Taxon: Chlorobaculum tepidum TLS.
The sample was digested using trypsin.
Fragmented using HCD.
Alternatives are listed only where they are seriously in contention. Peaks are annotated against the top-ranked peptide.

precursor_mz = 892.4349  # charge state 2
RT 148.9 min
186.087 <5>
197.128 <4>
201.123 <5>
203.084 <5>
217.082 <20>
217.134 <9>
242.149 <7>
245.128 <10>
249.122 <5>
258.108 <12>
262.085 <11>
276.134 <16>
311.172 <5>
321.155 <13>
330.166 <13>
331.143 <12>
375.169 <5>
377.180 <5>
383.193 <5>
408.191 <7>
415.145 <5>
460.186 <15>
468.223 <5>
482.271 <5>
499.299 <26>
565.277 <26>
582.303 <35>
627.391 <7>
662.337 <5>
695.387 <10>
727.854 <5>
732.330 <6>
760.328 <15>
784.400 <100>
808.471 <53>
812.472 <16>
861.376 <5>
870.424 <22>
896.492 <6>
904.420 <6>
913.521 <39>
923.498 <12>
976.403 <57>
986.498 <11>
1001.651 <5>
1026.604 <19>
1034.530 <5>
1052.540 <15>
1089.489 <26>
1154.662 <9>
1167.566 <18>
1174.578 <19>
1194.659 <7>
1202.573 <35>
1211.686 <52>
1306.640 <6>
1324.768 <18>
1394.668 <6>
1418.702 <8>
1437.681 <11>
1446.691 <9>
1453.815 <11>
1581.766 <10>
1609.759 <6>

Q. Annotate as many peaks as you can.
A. {"b2": 217.08, "int(PF-CO)": 217.13, "int(PF)": 245.13, "y2-NH3": 321.16, "b3": 330.17, "int(PFY)": 408.19, "y3-NH3": 468.22, "y4-NH3": 565.28, "y4": 582.30, "y10 2+": 662.34, "y5": 695.39, "y11 2+": 727.85, "b6": 732.33, "y12 2+": 784.40, "y6": 808.47, "b7": 861.38, "y7": 923.50, "b8": 976.40, "y8-H2O": 1034.53, "y8": 1052.54, "b9": 1089.49, "y9": 1167.57, "a10": 1174.58, "b10": 1202.57, "y10-NH3": 1306.64, "a12": 1418.70, "y11-NH3": 1437.68, "b12": 1446.69, "a13": 1581.77, "b13": 1609.76}

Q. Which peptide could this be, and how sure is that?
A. TDIMRDEDLLPFYR
Confidence: 0.99
Also possible: -

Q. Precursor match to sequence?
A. The computed m/z is 892.4378; the error is therefore -3.3 ppm.